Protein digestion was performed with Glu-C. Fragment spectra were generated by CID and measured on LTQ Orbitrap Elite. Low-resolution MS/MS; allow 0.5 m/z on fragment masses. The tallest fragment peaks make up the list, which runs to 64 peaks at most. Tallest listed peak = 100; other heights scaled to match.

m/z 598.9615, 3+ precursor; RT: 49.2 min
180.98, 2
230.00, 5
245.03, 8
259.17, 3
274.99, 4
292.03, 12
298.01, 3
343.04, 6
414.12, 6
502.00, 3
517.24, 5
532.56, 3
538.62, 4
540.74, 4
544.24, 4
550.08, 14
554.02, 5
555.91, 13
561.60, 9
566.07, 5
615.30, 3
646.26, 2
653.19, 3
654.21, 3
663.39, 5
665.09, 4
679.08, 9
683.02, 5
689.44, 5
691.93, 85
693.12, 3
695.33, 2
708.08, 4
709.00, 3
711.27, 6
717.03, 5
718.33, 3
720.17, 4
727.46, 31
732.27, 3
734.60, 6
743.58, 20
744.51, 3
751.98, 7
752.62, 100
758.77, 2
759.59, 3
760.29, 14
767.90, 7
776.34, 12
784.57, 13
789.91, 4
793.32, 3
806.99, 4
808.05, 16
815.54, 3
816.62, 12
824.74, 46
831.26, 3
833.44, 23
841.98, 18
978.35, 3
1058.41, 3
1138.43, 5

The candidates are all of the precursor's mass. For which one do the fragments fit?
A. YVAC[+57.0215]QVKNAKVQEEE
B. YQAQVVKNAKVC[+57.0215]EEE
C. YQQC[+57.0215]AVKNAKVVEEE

B
Matched b and y ion counts: 4 for A, 16 for B and 9 for C.

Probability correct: 0.99
Labelled peaks: {"y5+": 665.09, "y6+": 793.32, "y8+": 978.35, "y9++": 554.02, "y12++": 717.03, "y13++": 752.62, "y14++": 816.62, "b2+": 292.03, "b6+": 689.44, "b11++": 615.30, "b12++": 695.33, "b13++": 760.29, "b14++": 824.74, "b14+++": 550.08, "y2-H2O+": 259.17, "y6-NH3+": 776.34, "y13-H2O++": 743.58}